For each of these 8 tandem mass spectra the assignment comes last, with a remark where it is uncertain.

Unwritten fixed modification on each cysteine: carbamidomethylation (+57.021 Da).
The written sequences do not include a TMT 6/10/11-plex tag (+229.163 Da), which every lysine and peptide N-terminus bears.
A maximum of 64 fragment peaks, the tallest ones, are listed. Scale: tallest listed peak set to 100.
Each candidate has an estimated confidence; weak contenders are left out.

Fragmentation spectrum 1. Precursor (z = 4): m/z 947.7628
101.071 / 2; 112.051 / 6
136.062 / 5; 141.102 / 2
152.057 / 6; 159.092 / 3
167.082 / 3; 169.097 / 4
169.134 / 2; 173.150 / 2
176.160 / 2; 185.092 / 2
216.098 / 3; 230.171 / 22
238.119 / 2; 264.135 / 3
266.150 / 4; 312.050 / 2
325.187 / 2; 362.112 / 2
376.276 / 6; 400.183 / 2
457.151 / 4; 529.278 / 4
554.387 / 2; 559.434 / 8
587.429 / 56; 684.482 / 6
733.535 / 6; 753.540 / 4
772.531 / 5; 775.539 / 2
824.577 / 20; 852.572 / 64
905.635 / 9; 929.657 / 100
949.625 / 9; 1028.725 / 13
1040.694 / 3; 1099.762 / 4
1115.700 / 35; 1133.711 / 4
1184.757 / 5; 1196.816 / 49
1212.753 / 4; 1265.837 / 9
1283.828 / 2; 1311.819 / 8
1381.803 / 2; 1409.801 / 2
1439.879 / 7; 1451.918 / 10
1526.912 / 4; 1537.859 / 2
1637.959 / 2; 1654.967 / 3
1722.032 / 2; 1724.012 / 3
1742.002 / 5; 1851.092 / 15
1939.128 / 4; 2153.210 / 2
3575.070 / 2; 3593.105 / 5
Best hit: KPPAPPS[Phospho]PVQSQSPSTNWS[Phospho]PAVPVKK
Confidence in the match: 85%
Competing matches: KPPAPPS[Phospho]PVQSQSPS[Phospho]TNWSPAVPVKK 10%
The peaks do not settle the modification site.
Mass error: -1.7 ppm
Cleavages seen: 12 of 25
Source protein: Serine/arginine repetitive matrix protein 1 (SRRM1, Q8IYB3)
Stretches of unproven order: P3-A4, P6-V9, S11-S19, P23-V24
Interpreted peaks under the best match:
y(4) 929.657
b(4) 852.572
b(1) 587.429
y(7) 1196.816
b(7)-H3PO4 1115.700
whole tag 230.171
a(4) 824.577
y(13)-H3PO4 1851.092
y(5) 1028.725
y(9)-H3PO4 1451.918
b(5) 949.625
y(8)-H3PO4 1265.837
b(9)-H3PO4 1311.819
a(1) 559.434
b(10)-H3PO4 1439.879
y(1) 376.276
y(2) 733.535
b(2) 684.482
b(13)-H3PO4 1742.002
internal-PPA 266.150
b(8)-H3PO4 1212.753
internal-PA 169.097
a(3) 753.540
y(6) 1099.762
b(11)-H3PO4 1526.912
b(12)-H3PO4 1654.967
internal-QS 216.098
internal-SP-H2O 167.082
Imm-W 159.092
Imm-Q 101.071
b(9) 1409.801
y(16)-H3PO4 2153.210
b(10) 1537.859
internal-SQSP 400.183
internal-PPS[Phospho] 362.112
internal-SP 185.092
internal-PVK 554.387
a(9) 1381.803
internal-PA-CO 141.102
internal-PVQ 325.187

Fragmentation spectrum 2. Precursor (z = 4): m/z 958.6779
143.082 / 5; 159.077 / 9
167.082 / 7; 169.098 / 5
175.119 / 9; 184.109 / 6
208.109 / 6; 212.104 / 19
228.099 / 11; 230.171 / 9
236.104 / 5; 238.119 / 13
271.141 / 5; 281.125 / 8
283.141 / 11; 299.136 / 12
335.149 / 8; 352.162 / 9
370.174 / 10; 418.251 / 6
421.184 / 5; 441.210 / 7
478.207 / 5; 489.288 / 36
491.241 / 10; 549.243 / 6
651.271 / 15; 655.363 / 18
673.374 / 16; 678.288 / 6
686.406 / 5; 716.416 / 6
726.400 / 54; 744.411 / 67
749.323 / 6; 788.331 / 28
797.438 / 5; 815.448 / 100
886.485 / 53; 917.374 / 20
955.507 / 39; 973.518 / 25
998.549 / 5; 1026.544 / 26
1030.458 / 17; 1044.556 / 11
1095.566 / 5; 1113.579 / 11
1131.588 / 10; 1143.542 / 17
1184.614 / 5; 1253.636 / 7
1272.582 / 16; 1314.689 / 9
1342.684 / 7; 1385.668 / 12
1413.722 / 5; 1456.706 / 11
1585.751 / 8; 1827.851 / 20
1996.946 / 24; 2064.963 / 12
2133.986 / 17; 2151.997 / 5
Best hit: STAPSAAASASAS[Phospho]AAASS[Phospho]PAGGGAEALELLEHCGVCR
Confidence in the match: 80%
Competing matches: STAPSAAASASAS[Phospho]AAAS[Phospho]SPAGGGAEALELLEHCGVCR 10%; STAPSAAASAS[Phospho]ASAAASS[Phospho]PAGGGAEALELLEHCGVCR 5%; STAPSAAASASASAAAS[Phospho]S[Phospho]PAGGGAEALELLEHCGVCR 5%
The peaks do not settle the modification site.
Source protein: Transcription intermediary factor 1-beta (TRIM28, Q13263)
Interpreted peaks under the best match:
b(7) 815.448
b(6) 744.411
b(6)-H2O 726.400
b(8) 886.485
b(9)-H2O 955.507
b(3) 489.288
y(6) 788.331
b(10)-H2O 1026.544
b(9) 973.518
y(7) 917.374
y(17) 1827.851
b(5)-H2O 655.363
y(8) 1030.458
y(9) 1143.542
y(10) 1272.582
b(5) 673.374
y(5) 651.271
y(20)-H3PO4 2064.963
y(11) 1385.668
y(12) 1456.706
b(11)-H2O 1113.579
b(10) 1044.556
internal-PAGG 283.141
b(11) 1131.588
y(4) 491.241
y(1) 175.119
internal-SA 159.077
whole tag 230.171
y(13) 1585.751
y(2) 335.149
b(14)-H3PO4 1342.684
b(2) 418.251
a(6) 716.416
b(15)-H3PO4 1413.722
y(21)-H3PO4 2151.997
b(12)-H2O 1184.614
b(7)-H2O 797.438
internal-AP 169.098
internal-AA 143.082

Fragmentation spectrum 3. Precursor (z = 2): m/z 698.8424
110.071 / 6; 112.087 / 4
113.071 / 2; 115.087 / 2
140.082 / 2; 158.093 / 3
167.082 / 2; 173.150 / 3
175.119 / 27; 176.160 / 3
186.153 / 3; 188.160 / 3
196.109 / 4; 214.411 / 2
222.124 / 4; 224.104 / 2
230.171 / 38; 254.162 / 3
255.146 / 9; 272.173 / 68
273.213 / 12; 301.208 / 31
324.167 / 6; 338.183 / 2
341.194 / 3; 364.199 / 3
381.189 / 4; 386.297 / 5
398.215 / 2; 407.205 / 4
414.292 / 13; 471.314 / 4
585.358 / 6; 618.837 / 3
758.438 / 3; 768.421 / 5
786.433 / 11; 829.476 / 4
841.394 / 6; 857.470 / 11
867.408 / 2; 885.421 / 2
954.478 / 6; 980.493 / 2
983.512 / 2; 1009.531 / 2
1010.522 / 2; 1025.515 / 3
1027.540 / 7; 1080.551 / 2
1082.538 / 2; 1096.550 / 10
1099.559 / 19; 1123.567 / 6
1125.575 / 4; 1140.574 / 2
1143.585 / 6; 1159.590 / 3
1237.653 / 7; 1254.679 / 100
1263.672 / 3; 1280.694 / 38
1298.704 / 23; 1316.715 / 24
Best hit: AIGNNSATS[Phospho]PR
Confidence in the match: 98%
Mass error: -0.6 ppm
Cleavages seen: 8 of 10
Source protein: TGF-beta-activated kinase 1 and MAP3K7-binding protein 2 (TAB2, Q9NYJ8)
Stretches of unproven order: N5-S6, T8-S9
Interpreted peaks:
y(2) 272.173
whole tag 230.171
b(1) 301.208
y(1) 175.119
b(2) 414.292
a(1) 273.213
b(7) 857.470
b(6) 786.433
y(2)-NH3 255.146
b(9)-H3PO4 1027.540
b(4) 585.358
b(6)-H2O 768.421
a(2) 386.297
Imm-R-NH3 112.087
b(3) 471.314
a(7) 829.476
y(3)-H3PO4 341.194
y(1)-NH3 158.093
a(6) 758.438
y(2)-H2O 254.162
y(9)-H3PO4 885.421

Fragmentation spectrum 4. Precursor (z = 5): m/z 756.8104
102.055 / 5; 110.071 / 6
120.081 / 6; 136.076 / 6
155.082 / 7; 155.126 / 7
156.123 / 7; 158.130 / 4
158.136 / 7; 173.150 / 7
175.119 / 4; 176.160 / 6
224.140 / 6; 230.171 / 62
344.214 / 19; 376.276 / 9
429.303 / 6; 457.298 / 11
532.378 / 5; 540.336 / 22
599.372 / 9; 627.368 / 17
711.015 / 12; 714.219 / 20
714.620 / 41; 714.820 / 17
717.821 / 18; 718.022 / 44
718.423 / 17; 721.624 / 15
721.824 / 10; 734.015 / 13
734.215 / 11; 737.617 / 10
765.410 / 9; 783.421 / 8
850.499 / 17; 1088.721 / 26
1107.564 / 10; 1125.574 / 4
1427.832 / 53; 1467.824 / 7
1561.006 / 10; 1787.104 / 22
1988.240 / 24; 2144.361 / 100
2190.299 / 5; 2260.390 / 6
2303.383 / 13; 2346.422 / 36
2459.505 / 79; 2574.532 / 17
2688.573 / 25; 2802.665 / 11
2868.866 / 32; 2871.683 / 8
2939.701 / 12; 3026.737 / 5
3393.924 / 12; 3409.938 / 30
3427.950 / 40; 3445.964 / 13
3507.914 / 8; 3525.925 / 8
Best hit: NLT[Phospho]SS[Phospho]SLNDISDKPEKDQLKNK
Confidence in the match: 35%
Competing matches: NLT[Phospho]SSS[Phospho]LNDISDKPEKDQLKNK 35%; NLTS[Phospho]S[Phospho]SLNDISDKPEKDQLKNK 10%; NLTS[Phospho]SS[Phospho]LNDISDKPEKDQLKNK 5%
The peaks do not settle the modification site.
Source protein: Electrogenic sodium bicarbonate cotransporter 1 (SLC4A4, Q9Y6R1)
Interpreted peaks under the best match:
y(10) 2144.361
y(13) 2459.505
whole tag 230.171
y(12) 2346.422
y(5) 1088.721
y(15) 2688.573
y(9) 1787.104
b(3)-H3PO4 540.336
b(1) 344.214
b(4)-H3PO4 627.368
y(14) 2574.532
b(2) 457.298
y(7) 1561.006
y(1) 376.276
y(17)-NH3 2871.683
a(2) 429.303
Imm-E 102.055

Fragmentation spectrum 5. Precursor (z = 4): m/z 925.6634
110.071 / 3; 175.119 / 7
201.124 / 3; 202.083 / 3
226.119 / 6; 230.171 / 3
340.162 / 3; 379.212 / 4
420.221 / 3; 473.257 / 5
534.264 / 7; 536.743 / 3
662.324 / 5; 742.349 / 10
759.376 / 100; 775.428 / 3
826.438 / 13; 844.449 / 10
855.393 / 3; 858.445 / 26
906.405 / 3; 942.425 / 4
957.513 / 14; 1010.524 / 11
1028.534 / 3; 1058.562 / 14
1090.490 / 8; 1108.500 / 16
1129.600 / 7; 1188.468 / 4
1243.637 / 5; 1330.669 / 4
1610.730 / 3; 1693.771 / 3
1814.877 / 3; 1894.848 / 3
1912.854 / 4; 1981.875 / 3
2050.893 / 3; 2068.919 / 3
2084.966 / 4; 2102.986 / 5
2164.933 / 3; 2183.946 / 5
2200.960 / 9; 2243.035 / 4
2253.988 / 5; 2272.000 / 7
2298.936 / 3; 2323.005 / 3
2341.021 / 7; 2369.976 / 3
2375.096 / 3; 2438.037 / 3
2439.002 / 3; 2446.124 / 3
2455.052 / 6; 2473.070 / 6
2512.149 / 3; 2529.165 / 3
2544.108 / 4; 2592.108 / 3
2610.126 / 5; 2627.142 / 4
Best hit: S[Phospho]SSQRSPS[Phospho]PGPNHTSNSSNASNATVVPQNSSAR
Confidence in the match: 40%
Competing matches: SS[Phospho]SQRSPS[Phospho]PGPNHTSNSSNASNATVVPQNSSAR 20%; SSS[Phospho]QRSPS[Phospho]PGPNHTSNSSNASNATVVPQNSSAR 20%; SSSQRS[Phospho]PS[Phospho]PGPNHTSNSSNASNATVVPQNSSAR 5%
The peaks do not settle the modification site.
Source protein: WW domain-containing adapter protein with coiled-coil (WAC, Q9BTA9)
Interpreted peaks under the best match:
y(7) 759.376
y(8) 858.445
b(8)-H3PO4 1108.500
y(10) 1058.562
y(9) 957.513
y(7)-NH3 742.349
b(6)-H3PO4 844.449
b(19)-H3PO4 2200.960
y(5) 534.264
b(20)-H3PO4 2272.000
y(11) 1129.600
y(1) 175.119
internal-PQ 226.119
b(22)-H3PO4 2473.070
b(3)-H3PO4 473.257
y(6) 662.324
y(12) 1243.637
b(8)-H2O 1188.468
y(22) 2243.035
y(13) 1330.669
b(23)-H3PO4 2544.108
b(6) 942.425
b(5)-H3PO4++ 379.212
b(16)-H3PO4 1912.854
internal-PQN 340.162
internal-SN 202.083
b(19) 2298.936
internal-TV 201.124
y(4) 420.221
b(13)-H3PO4 1610.730
b(5) 855.393
whole tag 230.171
Imm-H 110.071
b(21)-H2O 2439.002
b(20) 2369.976

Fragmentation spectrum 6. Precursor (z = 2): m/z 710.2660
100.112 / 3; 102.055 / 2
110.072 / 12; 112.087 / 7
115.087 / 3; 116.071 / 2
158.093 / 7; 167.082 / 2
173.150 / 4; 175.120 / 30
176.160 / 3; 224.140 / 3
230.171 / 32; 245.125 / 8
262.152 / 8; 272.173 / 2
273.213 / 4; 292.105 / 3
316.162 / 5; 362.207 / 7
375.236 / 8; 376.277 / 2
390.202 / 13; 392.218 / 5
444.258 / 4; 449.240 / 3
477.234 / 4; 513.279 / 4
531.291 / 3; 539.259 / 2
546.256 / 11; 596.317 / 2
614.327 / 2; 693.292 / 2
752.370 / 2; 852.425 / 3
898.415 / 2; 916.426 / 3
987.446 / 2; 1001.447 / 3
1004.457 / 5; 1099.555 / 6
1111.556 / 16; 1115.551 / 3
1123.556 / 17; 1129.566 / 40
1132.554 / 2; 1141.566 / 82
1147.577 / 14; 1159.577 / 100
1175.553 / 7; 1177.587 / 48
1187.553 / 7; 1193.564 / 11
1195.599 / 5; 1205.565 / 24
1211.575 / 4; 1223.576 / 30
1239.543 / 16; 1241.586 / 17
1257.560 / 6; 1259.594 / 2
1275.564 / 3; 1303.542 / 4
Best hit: CSS[Phospho]M[Oxidation]SS[Phospho]LSR
Confidence in the match: 75%
Competing matches: CSS[Phospho]M[Oxidation]S[Phospho]SLSR 20%
The peaks do not settle the modification site.
Source protein: Protein transport protein Sec16A (SEC16A, O15027)
Interpreted peaks under the best match:
whole tag 230.171
y(1) 175.120
b(1) 390.202
b(3)-H3PO4 546.256
y(2) 262.152
y(3) 375.236
y(2)-NH3 245.125
y(1)-NH3 158.093
a(1) 362.207
Imm-R-NH3 112.087
b(2) 477.234
y(4)-H3PO4 444.258
y(5)-H3PO4 531.291
a(2) 449.240
b(4)-H3PO4 693.292

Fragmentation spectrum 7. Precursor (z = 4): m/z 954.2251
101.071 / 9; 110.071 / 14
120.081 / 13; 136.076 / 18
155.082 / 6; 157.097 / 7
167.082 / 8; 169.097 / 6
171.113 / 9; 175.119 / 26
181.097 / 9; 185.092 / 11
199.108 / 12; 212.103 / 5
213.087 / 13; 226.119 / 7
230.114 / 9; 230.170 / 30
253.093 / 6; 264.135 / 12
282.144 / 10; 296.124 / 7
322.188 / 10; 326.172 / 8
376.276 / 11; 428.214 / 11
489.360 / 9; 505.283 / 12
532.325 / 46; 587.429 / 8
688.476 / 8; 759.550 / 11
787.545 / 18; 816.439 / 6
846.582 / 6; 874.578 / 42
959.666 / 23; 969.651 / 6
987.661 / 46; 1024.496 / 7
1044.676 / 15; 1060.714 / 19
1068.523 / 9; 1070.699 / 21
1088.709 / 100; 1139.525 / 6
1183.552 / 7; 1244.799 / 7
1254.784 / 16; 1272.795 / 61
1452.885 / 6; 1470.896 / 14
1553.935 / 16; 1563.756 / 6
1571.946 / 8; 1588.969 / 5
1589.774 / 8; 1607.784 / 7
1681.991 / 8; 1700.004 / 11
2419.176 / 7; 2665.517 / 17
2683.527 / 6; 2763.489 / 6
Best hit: KTVSLTPSPTTQVET[Phospho]PDLVDHDNTS[Phospho]PLFR
Confidence in the match: 90%
Competing matches: KTVSLTPSPTTQVET[Phospho]PDLVDHDNT[Phospho]SPLFR 10%
The peaks do not settle the modification site.
Mass error: +0.8 ppm
Cleavages seen: 13 of 28
Source protein: Tyrosine-protein phosphatase non-receptor type 12 (PTPN12, Q05209)
Stretches of unproven order: P7-S8, P9-T10, V13-S25, P26-L27
Interpreted peaks under the best match:
b(6) 1088.709
b(8) 1272.795
b(5) 987.661
y(4) 532.325
b(4) 874.578
whole tag 230.170
y(1) 175.119
a(5) 959.666
b(6)-H2O 1070.699
a(6) 1060.714
b(3) 787.545
b(11)-H2O 1553.935
b(8)-H2O 1254.784
Imm-H 110.071
b(10) 1470.896
internal-PD 213.087
Imm-F 120.081
internal-PSP-H2O 264.135
internal-TP 199.108
internal-PS 185.092
b(12) 1700.004
a(3) 759.550
internal-PTTQ 428.214
internal-PSP 282.144
y(2) 322.188
Imm-Q 101.071
internal-TQ 230.114
y(9)-H3PO4 1068.523
internal-TP-CO 171.113
internal-TP-H2O 181.097
b(12)-H2O 1681.991
b(2) 688.476
internal-PS-H2O 167.082
internal-PDL 326.172
b(1) 587.429
b(11) 1571.946
internal-PS-CO 157.097
a(8) 1244.799
y(10)-H3PO4 1183.552
y(14)-H3PO4 1607.784
b(10)-H2O 1452.885
internal-DH 253.093
a(4) 846.582
b(5)-H2O 969.651
y(7)-H3PO4 816.439
internal-TQ-H2O 212.103

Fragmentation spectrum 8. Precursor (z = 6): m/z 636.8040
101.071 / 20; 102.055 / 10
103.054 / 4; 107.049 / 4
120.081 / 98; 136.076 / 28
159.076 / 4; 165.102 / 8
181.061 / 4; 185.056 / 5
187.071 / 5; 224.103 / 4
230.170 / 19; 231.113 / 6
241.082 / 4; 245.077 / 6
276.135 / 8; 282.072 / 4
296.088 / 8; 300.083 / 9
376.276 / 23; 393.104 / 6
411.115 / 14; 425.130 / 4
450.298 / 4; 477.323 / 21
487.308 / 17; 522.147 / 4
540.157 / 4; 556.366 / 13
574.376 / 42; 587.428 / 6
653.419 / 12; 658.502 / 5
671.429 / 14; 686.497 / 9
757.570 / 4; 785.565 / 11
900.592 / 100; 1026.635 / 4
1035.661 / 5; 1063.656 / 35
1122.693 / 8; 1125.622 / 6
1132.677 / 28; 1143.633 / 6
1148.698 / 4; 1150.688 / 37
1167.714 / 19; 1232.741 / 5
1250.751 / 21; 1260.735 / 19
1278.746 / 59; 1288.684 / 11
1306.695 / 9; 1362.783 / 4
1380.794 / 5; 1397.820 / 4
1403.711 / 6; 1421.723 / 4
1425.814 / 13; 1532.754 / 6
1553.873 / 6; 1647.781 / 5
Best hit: KVVDYSQFQESDDADEDYGRDS[Phospho]GPPTK
Confidence in the match: 50%
Competing matches: KVVDYSQFQES[Phospho]DDADEDYGRDSGPPTK 50%
The peaks do not settle the modification site.
Source protein: Nuclear ubiquitous casein and cyclin-dependent kinase substrate 1 (NUCKS1, Q9H1E3)
Interpreted peaks under the best match:
b(4) 900.592
Imm-F 120.081
b(7) 1278.746
y(3) 574.376
b(6) 1150.688
b(5) 1063.656
b(6)-H2O 1132.677
Imm-Y 136.076
y(1) 376.276
y(2) 477.323
a(7) 1250.751
Imm-Q 101.071
whole tag 230.170
b(7)-H2O 1260.735
y(4) 671.429
y(3)-H2O 556.366
b(8) 1425.814
y(4)-H2O 653.419
b(3) 785.565
y(10)-H3PO4 1288.684
Imm-E 102.055
b(2) 686.497
a(6) 1122.693
internal-QF 276.135
y(11)-H3PO4 1403.711
y(9)-H3PO4 1125.622
b(1) 587.428
b(9) 1553.873
internal-DE 245.077
y(12)-H3PO4 1532.754
a(2) 658.502
a(5) 1035.661
y(13)-H3PO4 1647.781
internal-DA 187.071
internal-DA-CO 159.076
a(8) 1397.820
a(3) 757.570

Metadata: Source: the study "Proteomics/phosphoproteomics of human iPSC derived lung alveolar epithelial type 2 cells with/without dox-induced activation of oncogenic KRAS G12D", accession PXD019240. Sample organism: Homo sapiens. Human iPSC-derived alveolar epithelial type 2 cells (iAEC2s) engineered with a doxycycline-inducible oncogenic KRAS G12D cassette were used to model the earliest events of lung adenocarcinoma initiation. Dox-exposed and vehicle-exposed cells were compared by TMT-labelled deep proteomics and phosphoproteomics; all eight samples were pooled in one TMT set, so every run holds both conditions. Proteins were proteolysed with trypsin. What were the spectra measured on? Q Exactive HF-X. Peaks come from MaxQuant's processed lists, in which most multiply charged fragments are given as 1+.